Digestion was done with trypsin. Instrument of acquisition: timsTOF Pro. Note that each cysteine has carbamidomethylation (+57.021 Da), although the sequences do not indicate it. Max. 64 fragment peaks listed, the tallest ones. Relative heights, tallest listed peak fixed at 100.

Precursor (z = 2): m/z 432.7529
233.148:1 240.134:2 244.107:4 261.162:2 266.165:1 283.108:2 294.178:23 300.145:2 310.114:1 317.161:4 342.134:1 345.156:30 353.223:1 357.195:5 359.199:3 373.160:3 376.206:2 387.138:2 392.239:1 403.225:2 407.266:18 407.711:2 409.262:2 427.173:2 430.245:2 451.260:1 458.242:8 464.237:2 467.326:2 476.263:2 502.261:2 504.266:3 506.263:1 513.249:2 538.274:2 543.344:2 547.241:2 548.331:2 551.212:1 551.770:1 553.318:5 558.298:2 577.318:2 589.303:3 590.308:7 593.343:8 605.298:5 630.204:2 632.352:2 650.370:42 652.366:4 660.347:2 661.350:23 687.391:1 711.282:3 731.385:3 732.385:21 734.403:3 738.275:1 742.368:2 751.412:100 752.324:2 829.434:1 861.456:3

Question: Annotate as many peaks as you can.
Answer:
y2	294.18
y3	407.27
y4	593.34
y5	650.37
y6	751.41
y6^2	376.21
b4	458.24
b5-18	553.32
a4	430.25
int. GW	244.11
int. TGW	345.16

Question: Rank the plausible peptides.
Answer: ITGWLFK - almost certain

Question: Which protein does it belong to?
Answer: MFS transporter (BKM63_07255, A0A1J7CM96), residues 366 to 372; the same sequence is also encoded elsewhere (other genes: 1).